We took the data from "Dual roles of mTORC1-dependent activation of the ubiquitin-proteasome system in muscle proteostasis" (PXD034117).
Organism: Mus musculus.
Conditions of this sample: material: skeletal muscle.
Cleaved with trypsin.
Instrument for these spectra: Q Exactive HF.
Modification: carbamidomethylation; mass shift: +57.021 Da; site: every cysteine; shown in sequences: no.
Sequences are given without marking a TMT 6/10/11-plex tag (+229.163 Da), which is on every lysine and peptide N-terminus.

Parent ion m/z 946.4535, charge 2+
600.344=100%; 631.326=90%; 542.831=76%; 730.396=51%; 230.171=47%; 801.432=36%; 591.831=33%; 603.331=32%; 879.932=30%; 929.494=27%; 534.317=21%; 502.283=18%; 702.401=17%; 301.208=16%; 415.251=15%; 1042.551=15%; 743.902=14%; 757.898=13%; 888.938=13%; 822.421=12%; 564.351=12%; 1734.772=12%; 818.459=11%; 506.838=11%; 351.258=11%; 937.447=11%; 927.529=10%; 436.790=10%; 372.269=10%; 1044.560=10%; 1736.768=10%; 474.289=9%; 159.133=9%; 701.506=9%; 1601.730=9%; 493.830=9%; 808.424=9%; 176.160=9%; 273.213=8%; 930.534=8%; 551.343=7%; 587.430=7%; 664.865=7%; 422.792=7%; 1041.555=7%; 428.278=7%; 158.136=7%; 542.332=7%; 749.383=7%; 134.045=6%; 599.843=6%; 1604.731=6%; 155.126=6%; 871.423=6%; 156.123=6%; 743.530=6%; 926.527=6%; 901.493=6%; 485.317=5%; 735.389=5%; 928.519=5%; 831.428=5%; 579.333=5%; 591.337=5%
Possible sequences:
1. KREPDDEGEEDD: 0.99
Modified residues: only the fixed ones | Theoretical neutral mass: 1890.8849 Da | Mass error: +4.0 ppm | Intensity explained: 28% | Cleavages seen: 7 of 11 | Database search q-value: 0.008 | From protein: Acidic leucine-rich nuclear phosphoprotein 32 family member A (Anp32a, O35381) | Position in protein: 236-247 | Neutral mass: 1890.892 Da
Fragment assignments: 134.045 is y1; 230.171 is whole tag; 587.430 is b1; 591.337 is b6-H2O^2; 591.831 is b6-NH3^2; 600.344 is b6^2; 664.865 is b7^2; 743.530 is b2; 749.383 is b9-NH3^2; 757.898 is b9^2; 822.421 is b10^2; 871.423 is b11-NH3^2; 879.932 is b11^2; 937.447 is parent-H2O^2